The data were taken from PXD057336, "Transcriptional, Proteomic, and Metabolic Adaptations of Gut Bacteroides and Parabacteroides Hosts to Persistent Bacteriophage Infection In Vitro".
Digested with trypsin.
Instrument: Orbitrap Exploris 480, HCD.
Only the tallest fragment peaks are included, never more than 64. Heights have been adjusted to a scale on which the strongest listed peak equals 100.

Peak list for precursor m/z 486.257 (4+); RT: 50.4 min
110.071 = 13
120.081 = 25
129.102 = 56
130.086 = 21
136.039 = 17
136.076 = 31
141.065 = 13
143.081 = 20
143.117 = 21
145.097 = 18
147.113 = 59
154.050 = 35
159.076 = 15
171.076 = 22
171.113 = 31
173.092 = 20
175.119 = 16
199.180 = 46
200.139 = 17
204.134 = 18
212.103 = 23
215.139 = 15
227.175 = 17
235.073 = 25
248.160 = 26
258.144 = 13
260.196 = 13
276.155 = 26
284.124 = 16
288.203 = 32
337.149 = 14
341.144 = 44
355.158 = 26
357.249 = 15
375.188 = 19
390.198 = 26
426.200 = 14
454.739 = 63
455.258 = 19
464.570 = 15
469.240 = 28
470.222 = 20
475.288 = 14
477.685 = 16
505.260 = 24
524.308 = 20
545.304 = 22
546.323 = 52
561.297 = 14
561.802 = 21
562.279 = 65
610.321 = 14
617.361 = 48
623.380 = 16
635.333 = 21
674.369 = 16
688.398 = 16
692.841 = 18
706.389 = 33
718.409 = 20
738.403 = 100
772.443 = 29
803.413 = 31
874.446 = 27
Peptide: IITC[+57.0215]HIGN[+0.9840]GGSITAVKDGK (70%); alternatively something unlisted (30%)
Peak annotations: y1 (147.11); y2 (204.13); y5 (546.32); y6 (617.36); y7 (718.41); b2 (227.18); b6 (738.40); y1-H2O (129.10); y1-NH3 (130.09); a2 (199.18); int. GSI (258.14); imm(H) (110.07)